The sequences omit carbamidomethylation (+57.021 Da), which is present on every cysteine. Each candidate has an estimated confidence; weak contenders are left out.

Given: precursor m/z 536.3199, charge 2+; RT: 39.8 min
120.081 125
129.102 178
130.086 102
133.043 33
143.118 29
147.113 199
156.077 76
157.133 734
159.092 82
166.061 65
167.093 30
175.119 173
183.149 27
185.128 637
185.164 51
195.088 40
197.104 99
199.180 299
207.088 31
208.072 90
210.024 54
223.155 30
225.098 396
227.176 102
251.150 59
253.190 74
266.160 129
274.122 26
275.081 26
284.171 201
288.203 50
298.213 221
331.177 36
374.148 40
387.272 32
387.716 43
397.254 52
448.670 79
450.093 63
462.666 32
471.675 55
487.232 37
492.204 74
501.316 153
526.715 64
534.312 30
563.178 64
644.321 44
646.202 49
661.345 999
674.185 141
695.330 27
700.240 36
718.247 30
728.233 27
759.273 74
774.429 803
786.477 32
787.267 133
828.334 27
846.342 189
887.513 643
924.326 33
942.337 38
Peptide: ALLICNVIR
Match confidence: very high, 99%
Monoisotopic mass: 1070.6270 Da
Error: -1.7 ppm
Intensity explained: 59%
Cleavages seen: 7 of 8
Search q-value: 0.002
Source protein: Bifunctional aldehyde-alcohol dehydrogenase AdhE (adhE, P0A9Q8)
Protein positions: 742-750
Organism: Escherichia coli
Neutral mass: 1070.625 Da
Peptide ends: one end was not made by the enzyme
Residues whose order the peaks leave open: A1-L2
Marked peaks:
* 661.345 = y5
* 774.429 = y6
* 157.133 = a2
* 887.513 = y7
* 185.128 = b2
* 199.180 = internal-LL-CO
* 298.213 = b3
* 175.119 = y1
* 501.316 = y4
* 227.176 = internal-LL
* 288.203 = y2
* 644.321 = y5-NH3
* 387.716 = y6++
* 374.148 = internal-CNV
* 487.232 = internal-ICNV
* 331.177 = y5++
* 133.043 = C(cam) immonium
* 387.272 = y3
* 275.081 = internal-CN
* 274.122 = internal-IC

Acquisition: Species in the dataset: Escherichia coli and Saccharomyces cerevisiae. The protein sample was treated with trypsin for digestion. Instrument and fragmentation method: Orbitrap Exploris 480, HCD.